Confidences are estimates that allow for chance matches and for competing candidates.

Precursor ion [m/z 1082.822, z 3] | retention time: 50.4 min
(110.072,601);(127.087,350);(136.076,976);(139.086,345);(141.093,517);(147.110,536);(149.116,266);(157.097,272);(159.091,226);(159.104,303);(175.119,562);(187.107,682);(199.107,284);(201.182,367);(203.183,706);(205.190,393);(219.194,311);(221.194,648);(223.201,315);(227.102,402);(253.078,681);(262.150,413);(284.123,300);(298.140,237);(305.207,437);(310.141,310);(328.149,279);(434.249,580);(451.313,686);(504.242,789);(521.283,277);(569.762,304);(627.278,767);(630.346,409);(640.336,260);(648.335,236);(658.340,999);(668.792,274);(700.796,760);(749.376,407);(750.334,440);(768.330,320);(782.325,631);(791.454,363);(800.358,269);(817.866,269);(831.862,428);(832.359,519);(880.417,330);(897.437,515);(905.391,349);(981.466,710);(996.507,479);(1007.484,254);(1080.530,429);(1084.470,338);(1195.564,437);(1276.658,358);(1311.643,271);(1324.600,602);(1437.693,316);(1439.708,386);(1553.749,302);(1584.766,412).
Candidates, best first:
1) (+304.21)-ESHPHDMN(+0.98)M(+15.99)YVFIEDVTMTSGIESR (98%)
Mods: an iTRAQ 8-plex tag on the N-terminus, deamidation on N8 and oxidation on M9
Explained intensity: 49%
Annotation:
(110.072,601) (immonium H);(127.087,350) (?);(136.076,976) (immonium Y);(139.086,345) (?);(141.093,517) (?);(147.110,536) (?);(149.116,266) (?);(157.097,272) (?);(159.091,226) (?);(159.104,303) (?);(175.119,562) (y1);(187.107,682) (?);(199.107,284) (?);(201.182,367) (?);(203.183,706) (?);(205.190,393) (?);(219.194,311) (?);(221.194,648) (?);(223.201,315) (?);(227.102,402) (?);(253.078,681) (?);(262.150,413) (y2);(284.123,300) (?);(298.140,237) (?);(305.207,437) (?);(310.141,310) (?);(328.149,279) (?);(434.249,580) (b1);(451.313,686) (?);(504.242,789) (b6²⁺);(521.283,277) (b2);(569.762,304) (b7²⁺);(627.278,767) (b8²⁺);(630.346,409) (a3);(640.336,260) (b3-H2O);(648.335,236) (y6);(658.340,999) (b3);(668.792,274) (?);(700.796,760) (b9²⁺);(749.376,407) (y7);(750.334,440) (?);(768.330,320) (?);(782.325,631) (b10²⁺);(791.454,363) (?);(800.358,269) (?);(817.866,269) (?);(831.862,428) (b11²⁺);(832.359,519) (b11²⁺ iso1);(880.417,330) (y8);(897.437,515) (?);(905.391,349) (b12²⁺);(981.466,710) (y9);(996.507,479) (?);(1007.484,254) (b6);(1080.530,429) (y10);(1084.470,338) (?);(1195.564,437) (y11);(1276.658,358) (?);(1311.643,271) (?);(1324.600,602) (y12);(1437.693,316) (y13);(1439.708,386) (?);(1553.749,302) (?);(1584.766,412) (y14).

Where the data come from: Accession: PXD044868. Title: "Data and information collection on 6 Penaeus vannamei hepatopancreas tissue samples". The biological source of the sample is Penaeus vannamei. Digestion of the proteins employed trypsin. The peptides were measured on Q Exactive HF.